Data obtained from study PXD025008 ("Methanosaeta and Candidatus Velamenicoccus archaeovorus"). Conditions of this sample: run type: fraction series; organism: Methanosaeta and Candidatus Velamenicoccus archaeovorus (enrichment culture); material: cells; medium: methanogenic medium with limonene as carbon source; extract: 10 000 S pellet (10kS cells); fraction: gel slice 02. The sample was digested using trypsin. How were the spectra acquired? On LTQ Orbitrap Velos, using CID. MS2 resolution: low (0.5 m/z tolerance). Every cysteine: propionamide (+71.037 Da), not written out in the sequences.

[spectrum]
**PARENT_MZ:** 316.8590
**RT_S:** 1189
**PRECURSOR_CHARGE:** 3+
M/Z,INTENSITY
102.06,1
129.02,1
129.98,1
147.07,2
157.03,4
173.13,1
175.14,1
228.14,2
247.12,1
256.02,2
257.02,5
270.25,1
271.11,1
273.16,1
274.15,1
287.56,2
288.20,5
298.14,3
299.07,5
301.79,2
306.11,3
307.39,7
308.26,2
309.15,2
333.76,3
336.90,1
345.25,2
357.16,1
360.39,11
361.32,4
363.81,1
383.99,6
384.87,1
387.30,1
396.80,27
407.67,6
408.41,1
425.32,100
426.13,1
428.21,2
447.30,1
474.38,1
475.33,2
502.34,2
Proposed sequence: VGAAAYLKR (95%)
Modifications: none
Monoisotopic mass: 947.5553 Da
Intensity explained: 58%
Backbone bonds with an ion: 4 of 8
Observed mass: 947.555 Da
Order not shown by the fragments: A5-R9
Peak identities:
mz,ion
425.32,y8^2+
396.80,y7^2+
299.07,b4
228.14,b3